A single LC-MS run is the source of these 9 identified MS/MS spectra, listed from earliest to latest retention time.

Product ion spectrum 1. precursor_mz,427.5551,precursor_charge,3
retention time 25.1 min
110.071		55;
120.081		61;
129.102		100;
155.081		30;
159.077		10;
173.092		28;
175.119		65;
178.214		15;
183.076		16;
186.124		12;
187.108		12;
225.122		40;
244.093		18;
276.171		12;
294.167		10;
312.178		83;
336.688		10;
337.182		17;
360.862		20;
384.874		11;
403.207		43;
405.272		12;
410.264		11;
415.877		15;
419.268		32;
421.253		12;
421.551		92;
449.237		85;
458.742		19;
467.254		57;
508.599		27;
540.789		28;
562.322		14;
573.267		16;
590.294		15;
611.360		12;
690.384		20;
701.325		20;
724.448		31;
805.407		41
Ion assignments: 175.12 = y1 +R, 312.18 = y2 +H, 449.24 = y3 +H, 225.12 = y3^2, 562.32 = y4 +I, 690.38 = y5 +Q, 805.41 = y6 +D, 403.21 = y6^2, 467.25 = y7^2 +K, 540.79 = y8^2 +F, 360.86 = y8^3, 294.17 = y2-18, 337.18 = y5-17^2, 458.74 = y7-17^2, 183.08 = b2-18, 573.27 = b5-18, 701.33 = b6-18, 173.09 = a2, 421.55 = p-18^3, 244.09 = int DQ, 276.17 = int FK, 110.07 = H immonium, 120.08 = F immonium
Putative peptide: EAFKDQIHHR, 0.99
Modifications: none; Chemical formula: C56H85N19O16; Matched intensity: 70%; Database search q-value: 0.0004; Protein's organism: Homo sapiens

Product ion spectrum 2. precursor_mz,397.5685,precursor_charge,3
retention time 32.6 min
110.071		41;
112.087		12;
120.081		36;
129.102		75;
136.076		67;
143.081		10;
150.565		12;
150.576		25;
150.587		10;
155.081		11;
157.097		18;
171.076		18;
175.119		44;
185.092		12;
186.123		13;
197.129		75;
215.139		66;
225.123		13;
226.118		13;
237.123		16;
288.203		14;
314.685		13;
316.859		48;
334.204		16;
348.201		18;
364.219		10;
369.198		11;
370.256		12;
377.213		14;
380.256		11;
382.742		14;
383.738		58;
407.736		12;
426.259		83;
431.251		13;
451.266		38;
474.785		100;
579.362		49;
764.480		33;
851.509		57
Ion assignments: 175.12 = y1 +R, 288.20 = y2 +L, 451.27 = y3 +Y, 579.36 = y4 +K, 764.48 = y6 +GK, 382.74 = y6^2, 851.51 = y7 +S, 426.26 = y7^2, 474.79 = y8^2 +P, 316.86 = y8^3, 225.12 = b2-18, 215.14 = a2, 157.10 = int PS-28, 185.09 = int PS, 186.12 = int GK, 112.09 = R-17 immonium, 136.08 = Y immonium
Putative peptide: ELPSGKKYLR, 0.99
Modifications: none; Chemical formula: C54H91N15O15; Matched intensity: 56%; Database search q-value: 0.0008; Protein's organism: Homo sapiens

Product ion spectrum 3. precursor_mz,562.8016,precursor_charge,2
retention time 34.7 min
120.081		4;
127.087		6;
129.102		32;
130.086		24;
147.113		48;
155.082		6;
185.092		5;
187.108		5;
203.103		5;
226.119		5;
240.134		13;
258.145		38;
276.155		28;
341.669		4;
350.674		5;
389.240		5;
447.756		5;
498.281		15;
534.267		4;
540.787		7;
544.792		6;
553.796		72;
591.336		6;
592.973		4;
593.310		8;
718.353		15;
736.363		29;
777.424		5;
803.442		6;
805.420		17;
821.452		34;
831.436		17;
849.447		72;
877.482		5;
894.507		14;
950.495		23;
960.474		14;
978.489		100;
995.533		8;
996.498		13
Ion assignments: 147.11 = y1 +K, 276.16 = y2 +E, 389.24 = y3 +I, 591.34 = y5 +TT, 894.51 = y7 +FR, 447.76 = y7^2, 498.28 = y8^2 +T, 534.27 = b4, 736.36 = b6 +TT, 849.45 = b7 +I, 978.49 = b8 +E, 129.10 = y1-18, 130.09 = y1-17, 258.15 = y2-18, 877.48 = y7-17, 718.35 = b6-18, 831.44 = b7-18, 960.47 = b8-18, 203.10 = a2, 821.45 = a7, 950.50 = a8, 553.80 = p-18^2, 120.08 = F immonium
Putative peptide: ETFRTTIEK, 0.99
Modifications: none; Chemical formula: C49H81N13O17; Matched intensity: 83%; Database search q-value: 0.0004; Protein's organism: Homo sapiens

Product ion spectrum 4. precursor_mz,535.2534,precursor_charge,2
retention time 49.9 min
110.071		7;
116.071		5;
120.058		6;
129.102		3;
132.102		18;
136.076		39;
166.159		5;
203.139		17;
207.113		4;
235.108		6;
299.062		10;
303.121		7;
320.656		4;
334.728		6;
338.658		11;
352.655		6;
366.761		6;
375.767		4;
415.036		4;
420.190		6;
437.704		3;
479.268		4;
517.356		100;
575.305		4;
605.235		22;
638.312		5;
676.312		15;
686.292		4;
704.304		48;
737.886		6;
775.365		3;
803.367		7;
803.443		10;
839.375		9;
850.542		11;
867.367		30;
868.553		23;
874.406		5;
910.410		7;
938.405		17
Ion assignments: 132.10 = y1 +L, 203.14 = y2 +A, 605.24 = b5, 303.12 = b5^2, 704.30 = b6 +V, 352.66 = b6^2, 867.37 = b7 +Y, 938.41 = b8 +A, 686.29 = b6-18, 803.37 = b7-64, 874.41 = b8-64, 676.31 = a6, 839.38 = a7, 910.41 = a8, 207.11 = int YA-28, 235.11 = int YA, 136.08 = Y immonium
Putative peptide: ERDGM(+15.99)VYAL, 0.99
Modifications: oxidation on M5; Chemical formula: C45H72N12O16S; Matched intensity: 52%; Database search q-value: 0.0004; Protein's organism: Homo sapiens

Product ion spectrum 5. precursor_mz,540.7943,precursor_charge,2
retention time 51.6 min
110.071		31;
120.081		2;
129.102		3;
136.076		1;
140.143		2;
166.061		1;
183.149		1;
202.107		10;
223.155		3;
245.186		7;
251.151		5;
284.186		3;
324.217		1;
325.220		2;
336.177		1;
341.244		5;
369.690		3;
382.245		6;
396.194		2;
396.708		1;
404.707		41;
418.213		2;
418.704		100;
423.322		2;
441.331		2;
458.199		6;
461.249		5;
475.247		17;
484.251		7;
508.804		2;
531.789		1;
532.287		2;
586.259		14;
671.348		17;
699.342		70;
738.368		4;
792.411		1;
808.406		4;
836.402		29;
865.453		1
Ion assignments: 245.19 = y2 +IL, 382.25 = y3 +H, 458.20 = b4, 586.26 = b5 +Q, 699.34 = b6 +I, 836.40 = b7 +H, 418.70 = b7^2, 475.25 = b8^2 +I, 671.35 = a6, 808.41 = a7, 531.79 = p-18^2, 223.16 = int IH-28, 251.15 = int IH, 110.07 = H immonium, 532.29 = p-18^2 13C
Putative peptide: ARDDQIHIL, 0.99
Modifications: none; Chemical formula: C46H77N15O15; Matched intensity: 74%; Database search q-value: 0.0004; Protein's organism: Homo sapiens

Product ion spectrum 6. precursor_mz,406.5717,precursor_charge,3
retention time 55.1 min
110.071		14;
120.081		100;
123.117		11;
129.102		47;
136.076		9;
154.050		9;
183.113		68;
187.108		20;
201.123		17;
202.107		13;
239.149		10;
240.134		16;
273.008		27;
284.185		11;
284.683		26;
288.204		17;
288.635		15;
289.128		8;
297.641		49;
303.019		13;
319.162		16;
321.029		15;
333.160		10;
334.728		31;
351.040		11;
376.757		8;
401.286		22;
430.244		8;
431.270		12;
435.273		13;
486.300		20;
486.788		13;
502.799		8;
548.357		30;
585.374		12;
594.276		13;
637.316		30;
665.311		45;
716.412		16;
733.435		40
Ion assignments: 288.20 = y2 +RL, 401.29 = y3 +L, 548.36 = y4 +F, 733.44 = y6 +GQ, 431.27 = y7^2 +K, 716.41 = y6-17, 486.79 = y8-17^2, 201.12 = a2, 120.08 = F immonium
Putative peptide: EVQKGQFLRL, 0.99
Modifications: none; Chemical formula: C55H92N16O15; Matched intensity: 31%; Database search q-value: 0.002

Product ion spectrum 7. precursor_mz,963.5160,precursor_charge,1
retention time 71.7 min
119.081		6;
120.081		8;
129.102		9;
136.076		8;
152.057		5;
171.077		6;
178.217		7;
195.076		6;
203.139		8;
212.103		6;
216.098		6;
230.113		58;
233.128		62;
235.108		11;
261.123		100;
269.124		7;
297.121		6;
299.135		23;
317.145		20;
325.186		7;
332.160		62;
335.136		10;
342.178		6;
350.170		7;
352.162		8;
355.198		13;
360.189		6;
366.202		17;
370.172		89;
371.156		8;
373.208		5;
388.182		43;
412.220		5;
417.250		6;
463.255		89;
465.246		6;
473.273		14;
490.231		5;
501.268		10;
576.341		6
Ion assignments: 203.14 = y2 +AL, 366.20 = y3 +Y, 463.26 = y4 +P, 576.34 = y5 +I, 230.11 = b2 +TQ, 317.15 = b3 +S, 388.18 = b4 +A, 501.27 = b5 +I, 370.17 = b4-18, 371.16 = b4-17, 360.19 = a4, 473.27 = a5, 216.10 = int QS, 233.13 = int PY-28, 235.11 = int YA, 261.12 = int PY, 332.16 = int PYA, 136.08 = Y immonium
Putative peptide: TQSAIPYAL, 0.99
Modifications: none; Chemical formula: C44H70N10O14; Matched intensity: 78%; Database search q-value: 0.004; Protein's organism: Homo sapiens

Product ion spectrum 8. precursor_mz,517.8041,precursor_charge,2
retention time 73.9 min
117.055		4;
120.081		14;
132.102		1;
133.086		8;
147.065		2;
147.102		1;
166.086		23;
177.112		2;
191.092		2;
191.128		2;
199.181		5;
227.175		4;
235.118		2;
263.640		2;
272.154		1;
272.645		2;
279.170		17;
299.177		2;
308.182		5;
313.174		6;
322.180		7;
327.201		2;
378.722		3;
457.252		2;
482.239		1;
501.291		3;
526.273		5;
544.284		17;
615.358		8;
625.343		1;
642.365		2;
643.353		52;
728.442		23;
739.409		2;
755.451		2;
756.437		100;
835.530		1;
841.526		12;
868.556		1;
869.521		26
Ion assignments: 166.09 = y1 +F, 279.17 = y2 +L, 457.25 = b4, 544.28 = b5 +S, 272.65 = b5^2, 643.35 = b6 +V, 322.18 = b6^2, 756.44 = b7 +L, 378.72 = b7^2, 869.52 = b8 +L, 526.27 = b5-18, 263.64 = b5-18^2, 625.34 = b6-18, 313.17 = b6-18^2, 739.41 = b7-17, 615.36 = a6, 728.44 = a7, 841.53 = a8, 199.18 = int LL-28, 227.18 = int LL, 120.08 = F immonium
Putative peptide: RSVNSVLLF, 0.99
Modifications: none; Chemical formula: C47H79N13O13; Matched intensity: 88%; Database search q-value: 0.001; Protein's organism: Homo sapiens

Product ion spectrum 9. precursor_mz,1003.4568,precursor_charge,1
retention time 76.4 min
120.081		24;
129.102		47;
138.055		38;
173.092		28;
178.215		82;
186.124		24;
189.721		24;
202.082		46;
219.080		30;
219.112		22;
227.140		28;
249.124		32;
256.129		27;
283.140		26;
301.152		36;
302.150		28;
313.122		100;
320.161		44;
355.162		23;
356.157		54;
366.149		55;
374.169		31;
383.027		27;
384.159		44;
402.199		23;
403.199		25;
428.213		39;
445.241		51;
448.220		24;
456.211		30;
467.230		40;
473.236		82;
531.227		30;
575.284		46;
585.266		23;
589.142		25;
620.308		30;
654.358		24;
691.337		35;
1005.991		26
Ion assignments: 313.12 = y2 +M(+15.99)F, 384.16 = y3 +A, 531.23 = y4 +F, 173.09 = b2 +AT, 374.17 = b4 +SN, 473.24 = b5 +V, 620.31 = b6 +F, 691.34 = b7 +A, 249.12 = y2-64, 320.16 = y3-64, 366.15 = y3-18, 467.23 = y4-64, 356.16 = b4-18, 456.21 = b5-17, 445.24 = a5, 283.14 = int SNV-18, 301.15 = int SNV, 402.20 = int TSNV, 448.22 = int SNVF, 120.08 = F immonium
Putative peptide: ATSNVFAM(+15.99)F, 0.99
Modifications: oxidation on M8; Chemical formula: C45H66N10O14S; Matched intensity: 56%; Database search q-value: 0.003

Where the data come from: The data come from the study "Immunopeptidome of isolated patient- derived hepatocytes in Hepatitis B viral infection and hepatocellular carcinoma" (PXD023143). Sample species: Homo sapiens. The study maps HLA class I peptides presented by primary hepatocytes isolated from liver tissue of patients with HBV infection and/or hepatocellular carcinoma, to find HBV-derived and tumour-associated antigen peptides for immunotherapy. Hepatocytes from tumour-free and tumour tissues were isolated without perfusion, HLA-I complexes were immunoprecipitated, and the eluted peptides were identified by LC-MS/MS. Experimental condition: extract: HLA-I bound peptides (immunoprecipitation). Peptides analyzed as is, no protease digest. Instrument: Orbitrap Fusion Lumos; fragmentation: HCD.